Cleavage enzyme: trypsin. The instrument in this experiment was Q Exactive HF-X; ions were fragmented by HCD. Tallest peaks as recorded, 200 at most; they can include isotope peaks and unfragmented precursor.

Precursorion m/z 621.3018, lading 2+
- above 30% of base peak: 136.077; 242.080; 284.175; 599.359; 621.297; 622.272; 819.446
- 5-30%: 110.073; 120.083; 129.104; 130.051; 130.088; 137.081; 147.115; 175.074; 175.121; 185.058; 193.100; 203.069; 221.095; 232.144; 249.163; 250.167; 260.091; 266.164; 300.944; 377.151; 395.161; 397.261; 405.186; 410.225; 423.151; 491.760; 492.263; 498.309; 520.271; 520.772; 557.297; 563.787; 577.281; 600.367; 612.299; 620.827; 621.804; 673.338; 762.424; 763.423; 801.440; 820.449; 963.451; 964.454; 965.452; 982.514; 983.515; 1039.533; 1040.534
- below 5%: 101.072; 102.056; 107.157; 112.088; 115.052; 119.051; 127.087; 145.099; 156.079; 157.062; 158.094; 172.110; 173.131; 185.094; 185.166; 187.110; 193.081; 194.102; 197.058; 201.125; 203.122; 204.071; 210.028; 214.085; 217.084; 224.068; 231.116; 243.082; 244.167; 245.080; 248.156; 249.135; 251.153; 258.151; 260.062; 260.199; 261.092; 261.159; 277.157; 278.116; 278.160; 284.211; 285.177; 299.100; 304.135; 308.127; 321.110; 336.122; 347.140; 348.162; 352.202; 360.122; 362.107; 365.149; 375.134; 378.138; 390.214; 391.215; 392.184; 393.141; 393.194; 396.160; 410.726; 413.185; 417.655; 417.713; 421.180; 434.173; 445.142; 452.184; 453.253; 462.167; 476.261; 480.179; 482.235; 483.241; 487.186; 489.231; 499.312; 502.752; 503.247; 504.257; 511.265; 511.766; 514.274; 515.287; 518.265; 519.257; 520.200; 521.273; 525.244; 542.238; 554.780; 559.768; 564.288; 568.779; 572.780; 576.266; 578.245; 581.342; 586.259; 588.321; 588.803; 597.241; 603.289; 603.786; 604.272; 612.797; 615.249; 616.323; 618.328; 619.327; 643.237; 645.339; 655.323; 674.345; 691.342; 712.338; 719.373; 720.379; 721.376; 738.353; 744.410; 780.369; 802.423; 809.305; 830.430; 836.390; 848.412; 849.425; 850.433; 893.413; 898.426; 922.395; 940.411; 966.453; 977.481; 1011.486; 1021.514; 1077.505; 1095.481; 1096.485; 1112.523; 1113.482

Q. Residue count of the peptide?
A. It contains 11 residues.

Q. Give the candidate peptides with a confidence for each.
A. {"DSGYGYTTIHK": "firm, 99%"}

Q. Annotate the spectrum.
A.
136.077: immonium Y
819.446: y7
621.297: parent^2
242.080: b3-H2O
284.175: y2
599.359: y5
820.449: y7 M+1
175.074: a2
193.100: int GY-CO
260.091: b3
762.424: y6
185.058: b2-H2O
147.115: y1
203.069: b2
1039.533: y9
129.104: y1-H2O
266.164: y2-H2O
520.271: y9^2
621.804: parent^2 M+1
491.760: y8^2
982.514: y8
612.299: parent-H2O^2
130.088: y1-NH3
498.309: y4
110.073: immonium H
221.095: int GY
801.440: y7-H2O
137.081: immonium Y M+1
520.772: y9^2 M+1
410.225: y7^2
563.787: y10^2
1040.534: y9 M+1
397.261: y3
600.367: y5 M+1
983.515: y8 M+1
492.263: y8^2 M+1
763.423: y6 M+1
480.179: b5
285.177: y2 M+1
278.116: int GYG
612.797: parent-H2O^2 M+1
564.288: y10^2 M+1
243.082: b3-H2O M+1
581.342: y5-H2O
251.153: int IH
462.167: b5-H2O
1095.481: b10
554.780: y10-H2O^2
308.127: int SGY
643.237: b6
453.253: int TTIH
410.726: y7^2 M+1
744.410: y6-H2O
615.249: a6
352.202: int TIH
261.092: b3 M+1
204.071: b2 M+1
940.411: b9-H2O
511.265: y9-H2O^2
194.102: int GY-CO M+1
802.423: y7-NH3
483.241: y8-NH3^2
1021.514: y9-H2O
1096.485: b10 M+1
511.766: y9-H2O^2 M+1
521.273: y9^2 M+2
365.149: int SGYG
499.312: y4 M+1
452.184: a5

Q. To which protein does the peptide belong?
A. Transcriptional regulator (KII88_08535, A0AB35G0T2, Leuconostoc gelidum), residues 22 to 32; number of other genes with the same peptide: 2.